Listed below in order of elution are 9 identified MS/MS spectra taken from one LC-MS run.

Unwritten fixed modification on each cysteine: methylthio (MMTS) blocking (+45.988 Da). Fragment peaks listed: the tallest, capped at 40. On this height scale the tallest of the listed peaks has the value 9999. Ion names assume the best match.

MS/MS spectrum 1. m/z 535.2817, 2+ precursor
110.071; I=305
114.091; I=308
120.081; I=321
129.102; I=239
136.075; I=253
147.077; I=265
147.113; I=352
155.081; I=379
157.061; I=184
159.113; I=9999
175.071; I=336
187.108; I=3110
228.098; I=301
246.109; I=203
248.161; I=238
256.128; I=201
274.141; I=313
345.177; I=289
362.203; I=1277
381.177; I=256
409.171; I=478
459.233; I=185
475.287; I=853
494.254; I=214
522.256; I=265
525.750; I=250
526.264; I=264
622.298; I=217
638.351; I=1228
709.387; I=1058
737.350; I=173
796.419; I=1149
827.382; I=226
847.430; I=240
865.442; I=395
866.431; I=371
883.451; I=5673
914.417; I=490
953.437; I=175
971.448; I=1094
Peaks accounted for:
147.113 → y1
248.161 → y2
362.203 → y3
475.287 → y4
638.351 → y5
709.387 → y6
796.419 → y7
883.451 → y8
187.108 → b2
274.141 → b3
129.102 → y1-H2O
345.177 → y3-NH3
865.442 → y8-H2O
866.431 → y8-NH3
256.128 → b3-H2O
159.113 → a2
147.077 → internal SS-CO
157.061 → internal SS-H2O
175.071 → internal SS
228.098 → internal SSA-H2O
246.109 → internal SSA
409.171 → internal SSAY
136.075 → Y immonium
Proposed peptides: {"SVSSAYINTK": "near certain"}
Calculated mass: 1068.5451 Da | Intensity explained: 84% | Stretches of unproven order: S1-V2

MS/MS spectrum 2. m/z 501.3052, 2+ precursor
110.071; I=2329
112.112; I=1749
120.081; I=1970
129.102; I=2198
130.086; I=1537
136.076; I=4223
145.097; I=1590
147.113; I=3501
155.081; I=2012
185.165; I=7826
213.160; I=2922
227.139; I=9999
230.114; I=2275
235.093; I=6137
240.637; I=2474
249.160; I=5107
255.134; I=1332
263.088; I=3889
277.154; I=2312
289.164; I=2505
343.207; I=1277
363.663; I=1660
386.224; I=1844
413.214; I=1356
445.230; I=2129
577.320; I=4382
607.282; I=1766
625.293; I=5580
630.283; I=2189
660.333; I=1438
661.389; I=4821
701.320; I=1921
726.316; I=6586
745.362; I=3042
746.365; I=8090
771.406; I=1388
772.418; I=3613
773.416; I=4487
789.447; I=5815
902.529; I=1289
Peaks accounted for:
147.113 → y1
661.389 → y6
789.447 → y7
902.529 → y8
213.160 → b2
129.102 → y1-H2O
130.086 → y1-NH3
772.418 → y7-NH3
386.224 → y7-H2O^2
185.165 → a2
Proposed peptides: {"VLQSSVLQK": "near certain"}
Calculated mass: 1000.5917 Da | Intensity explained: 27% | Stretches of unproven order: S4-Q8

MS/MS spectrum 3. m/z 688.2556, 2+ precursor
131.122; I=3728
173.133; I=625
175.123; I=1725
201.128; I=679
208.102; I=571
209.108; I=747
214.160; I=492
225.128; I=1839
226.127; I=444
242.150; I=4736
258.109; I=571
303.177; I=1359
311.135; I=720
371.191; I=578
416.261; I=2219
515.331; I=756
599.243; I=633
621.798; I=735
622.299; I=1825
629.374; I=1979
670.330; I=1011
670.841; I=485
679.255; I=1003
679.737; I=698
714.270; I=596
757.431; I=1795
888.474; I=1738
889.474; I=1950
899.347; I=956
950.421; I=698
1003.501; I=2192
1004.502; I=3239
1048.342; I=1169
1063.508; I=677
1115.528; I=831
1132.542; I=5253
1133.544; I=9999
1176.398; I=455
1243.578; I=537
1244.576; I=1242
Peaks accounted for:
599.243 → y4
714.270 → y5
899.347 → y7
1048.342 → y8
1176.398 → y9
311.135 → b3-NH3
679.255 → precursor-H2O^2
679.737 → precursor-NH3^2
Proposed peptides: {"QAQCGQDFQCR": "very likely"}
Calculated mass: 1374.4937 Da | Intensity explained: 10% | Stretches of unproven order: Q1-A2, G5-Q6, F8-R11

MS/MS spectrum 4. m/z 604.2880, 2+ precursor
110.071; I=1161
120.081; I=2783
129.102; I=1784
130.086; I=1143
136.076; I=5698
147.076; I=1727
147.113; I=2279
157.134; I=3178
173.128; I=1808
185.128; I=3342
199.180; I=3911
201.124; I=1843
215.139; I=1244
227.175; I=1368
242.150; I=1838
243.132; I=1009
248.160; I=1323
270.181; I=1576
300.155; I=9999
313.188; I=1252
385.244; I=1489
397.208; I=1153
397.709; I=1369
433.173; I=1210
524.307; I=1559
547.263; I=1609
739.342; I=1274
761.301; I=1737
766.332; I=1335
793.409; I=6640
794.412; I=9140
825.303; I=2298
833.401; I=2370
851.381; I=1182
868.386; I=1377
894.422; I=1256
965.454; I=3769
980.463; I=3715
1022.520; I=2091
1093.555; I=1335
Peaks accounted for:
547.263 → y5
825.303 → y7
270.181 → b3
129.102 → a2
Proposed peptides: {"VGLICEGAPM(ox)R": "very likely"}
Calculated mass: 1206.5559 Da | Intensity explained: 7% | Stretches of unproven order: V1-L3, C5-E6, G7-R11

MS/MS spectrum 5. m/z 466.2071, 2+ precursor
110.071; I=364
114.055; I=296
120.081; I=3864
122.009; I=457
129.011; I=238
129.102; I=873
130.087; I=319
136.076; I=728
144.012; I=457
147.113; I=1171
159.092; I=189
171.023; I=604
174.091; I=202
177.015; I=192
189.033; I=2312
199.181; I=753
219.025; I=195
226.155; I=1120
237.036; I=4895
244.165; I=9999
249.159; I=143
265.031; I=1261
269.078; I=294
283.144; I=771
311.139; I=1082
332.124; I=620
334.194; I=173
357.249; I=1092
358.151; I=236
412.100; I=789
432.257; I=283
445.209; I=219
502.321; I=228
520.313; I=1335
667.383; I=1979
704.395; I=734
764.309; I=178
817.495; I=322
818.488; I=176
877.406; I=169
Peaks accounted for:
147.113 → y1
244.165 → y2
357.249 → y3
520.313 → y4
667.383 → y5
334.194 → y5^2
265.031 → b2
412.100 → b3
129.102 → y1-H2O
130.087 → y1-NH3
226.155 → y2-H2O
237.036 → a2
283.144 → internal FY-CO
311.139 → internal FY
120.081 → F immonium
136.076 → Y immonium
Proposed peptides: {"DCFYIPK": "near certain"}
Calculated mass: 930.3979 Da | Intensity explained: 76% | Stretches of unproven order: D1-C2

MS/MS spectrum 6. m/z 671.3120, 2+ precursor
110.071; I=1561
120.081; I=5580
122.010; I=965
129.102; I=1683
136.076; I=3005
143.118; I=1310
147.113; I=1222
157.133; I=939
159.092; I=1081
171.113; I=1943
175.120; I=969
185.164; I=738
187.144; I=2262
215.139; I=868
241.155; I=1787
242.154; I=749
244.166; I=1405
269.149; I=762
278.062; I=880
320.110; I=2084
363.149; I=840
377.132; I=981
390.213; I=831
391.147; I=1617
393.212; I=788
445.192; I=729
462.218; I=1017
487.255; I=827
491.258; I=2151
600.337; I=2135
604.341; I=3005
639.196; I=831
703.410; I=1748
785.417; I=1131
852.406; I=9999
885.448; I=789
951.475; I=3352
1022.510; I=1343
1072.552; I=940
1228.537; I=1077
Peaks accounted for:
175.120 → y1
390.213 → y4
491.258 → y5
604.341 → y6
703.410 → y7
852.406 → y8
951.475 → y9
1022.510 → y10
1228.537 → y12
171.113 → b2
320.110 → b3
391.147 → b4
143.118 → a2
363.149 → a4
187.144 → internal LT-CO
215.139 → internal LT
278.062 → internal GCA
377.132 → internal GCAV
Proposed peptides: {"LGCAVCVLTGASR": "near certain"}
Calculated mass: 1340.6073 Da | Intensity explained: 55% | Stretches of unproven order: G10-S12

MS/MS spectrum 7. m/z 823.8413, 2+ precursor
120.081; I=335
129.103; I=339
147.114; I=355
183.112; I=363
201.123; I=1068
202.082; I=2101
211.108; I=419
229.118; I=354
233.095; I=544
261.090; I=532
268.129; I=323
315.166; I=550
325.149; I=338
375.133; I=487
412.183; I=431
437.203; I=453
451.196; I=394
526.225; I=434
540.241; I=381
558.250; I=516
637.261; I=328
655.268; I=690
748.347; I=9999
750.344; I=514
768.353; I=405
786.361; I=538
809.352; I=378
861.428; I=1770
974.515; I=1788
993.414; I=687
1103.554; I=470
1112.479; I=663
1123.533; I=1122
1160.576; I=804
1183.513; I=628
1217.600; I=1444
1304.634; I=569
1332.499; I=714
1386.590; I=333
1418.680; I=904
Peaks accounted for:
147.114 → y1
1123.533 → y9
1386.590 → y11
261.090 → b2
375.133 → b3
129.103 → y1-H2O
233.095 → a2
Proposed peptides: {"MENCPDELYDIMK": "very likely"}
Calculated mass: 1645.6496 Da | Intensity explained: 10% | Stretches of unproven order: M1-E2, P5-M12
Probable co-eluting peptide: EVGGSGGELIPVDCLR (2+, m/z 823.90): b2 229.118, y3 437.203, y6 748.347, b9 786.361, y7 861.428, y8 974.515, y9 1103.554, y10 1160.576, y11 1217.600, y12 1304.634, y14 1418.680

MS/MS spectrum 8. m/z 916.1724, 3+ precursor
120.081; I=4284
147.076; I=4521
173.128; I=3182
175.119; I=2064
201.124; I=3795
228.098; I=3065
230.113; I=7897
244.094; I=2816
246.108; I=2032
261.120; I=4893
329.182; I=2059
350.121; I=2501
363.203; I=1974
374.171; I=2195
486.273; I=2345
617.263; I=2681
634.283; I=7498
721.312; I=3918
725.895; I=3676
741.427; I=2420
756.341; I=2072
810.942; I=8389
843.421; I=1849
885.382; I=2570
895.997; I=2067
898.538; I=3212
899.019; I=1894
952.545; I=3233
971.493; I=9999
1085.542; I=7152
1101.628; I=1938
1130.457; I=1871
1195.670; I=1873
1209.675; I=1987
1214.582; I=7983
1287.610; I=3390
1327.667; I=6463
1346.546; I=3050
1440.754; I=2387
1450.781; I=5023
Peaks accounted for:
175.119 → y1
741.427 → y7
1195.670 → y11
1450.781 → y14
725.895 → y14^2
895.997 → y17^2
952.545 → y18^2
1101.628 → y21^2
1209.675 → y23^2
230.113 → b2
329.182 → b3
843.421 → b8
120.081 → F immonium
Proposed peptides: {"TQVSEGQILVLQPASGLHFPAVDALR": "very likely"}
Calculated mass: 2745.4814 Da | Intensity explained: 27% | Stretches of unproven order: T1-Q2, S4-E5, G6-I8, V10-Q12, P13-S15, G16-F19, P20-L25

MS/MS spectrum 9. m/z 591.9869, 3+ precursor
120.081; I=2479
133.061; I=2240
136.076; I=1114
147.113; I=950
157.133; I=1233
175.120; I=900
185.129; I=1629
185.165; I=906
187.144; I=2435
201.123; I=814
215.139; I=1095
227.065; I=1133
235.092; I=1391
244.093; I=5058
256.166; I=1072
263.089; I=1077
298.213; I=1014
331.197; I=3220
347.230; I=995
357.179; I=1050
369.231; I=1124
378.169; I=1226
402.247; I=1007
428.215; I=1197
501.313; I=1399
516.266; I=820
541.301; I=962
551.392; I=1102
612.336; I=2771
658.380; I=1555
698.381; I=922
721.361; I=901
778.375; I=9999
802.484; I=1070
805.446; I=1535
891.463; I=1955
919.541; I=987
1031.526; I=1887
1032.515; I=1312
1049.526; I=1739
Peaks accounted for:
147.113 → y1
347.230 → y3
721.361 → y6
778.375 → y7
891.463 → y8
1049.526 → y10
244.093 → b2
357.179 → b3
428.215 → b4
541.301 → b5
612.336 → b6
1031.526 → y10-H2O
1032.515 → y10-NH3
516.266 → y10-H2O^2
227.065 → b2-NH3
157.133 → internal LA-CO
185.129 → internal LA
187.144 → internal TL-CO
201.123 → internal SL
215.139 → internal TL
256.166 → internal ALA
298.213 → internal LAL
Proposed peptides: {"DQLALAIGTLGENMSLK": "near certain"}
Calculated mass: 1772.9342 Da | Intensity explained: 62% | Stretches of unproven order: D1-Q2, G8-T9, E12-M14, S15-L16

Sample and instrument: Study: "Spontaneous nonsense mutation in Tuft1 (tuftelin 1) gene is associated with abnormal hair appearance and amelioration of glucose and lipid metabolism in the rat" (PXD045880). The sample originates from Rattus norvegicus. The peptides come from proteins digested with trypsin. MS instrument: Orbitrap Exploris 480 | fragmentation: HCD.